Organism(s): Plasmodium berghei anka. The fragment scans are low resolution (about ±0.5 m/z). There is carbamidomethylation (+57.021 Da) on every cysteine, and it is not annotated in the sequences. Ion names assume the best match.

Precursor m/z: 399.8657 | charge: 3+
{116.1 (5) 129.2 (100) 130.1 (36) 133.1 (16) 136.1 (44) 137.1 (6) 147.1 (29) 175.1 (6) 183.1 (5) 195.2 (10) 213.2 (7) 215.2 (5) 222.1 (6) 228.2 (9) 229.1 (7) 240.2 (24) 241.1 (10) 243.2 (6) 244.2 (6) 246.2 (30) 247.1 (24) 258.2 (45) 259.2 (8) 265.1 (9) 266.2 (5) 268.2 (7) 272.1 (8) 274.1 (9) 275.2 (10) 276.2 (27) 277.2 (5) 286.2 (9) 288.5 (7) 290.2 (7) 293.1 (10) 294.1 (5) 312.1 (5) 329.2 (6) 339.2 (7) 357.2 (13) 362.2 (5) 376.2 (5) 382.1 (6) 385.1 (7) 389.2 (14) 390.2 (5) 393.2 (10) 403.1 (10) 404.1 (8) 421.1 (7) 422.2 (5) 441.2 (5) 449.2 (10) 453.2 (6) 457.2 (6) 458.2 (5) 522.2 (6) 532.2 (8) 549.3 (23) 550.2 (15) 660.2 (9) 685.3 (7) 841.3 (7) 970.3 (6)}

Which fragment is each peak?
147.1 → y1
276.2 → y2
389.2 → y3
195.2 → y3++
549.3 → y4
275.2 → y4++
841.3 → y6
421.1 → y6++
970.3 → y7
228.2 → b2
357.2 → b3
129.2 → y1-H2O
258.2 → y2-H2O
532.2 → y4-NH3
339.2 → b3-H2O
329.2 → a3
136.1 → immonium Y
390.2 → y3 isotope

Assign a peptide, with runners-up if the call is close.
VKEYECIEK
Confidence: near certain, 99%

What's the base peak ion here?
m/z 129.2 corresponds to y1-H2O, i.e. the last residue (K), charge 1+ after loss of water.

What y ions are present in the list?
y1, y2, y3, y4, y6 and y7.

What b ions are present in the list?
b2 and b3.

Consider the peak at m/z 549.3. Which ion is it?
For m/z 549.3, the assignment is y4: the last 4 residues (CIEK), charge 1+.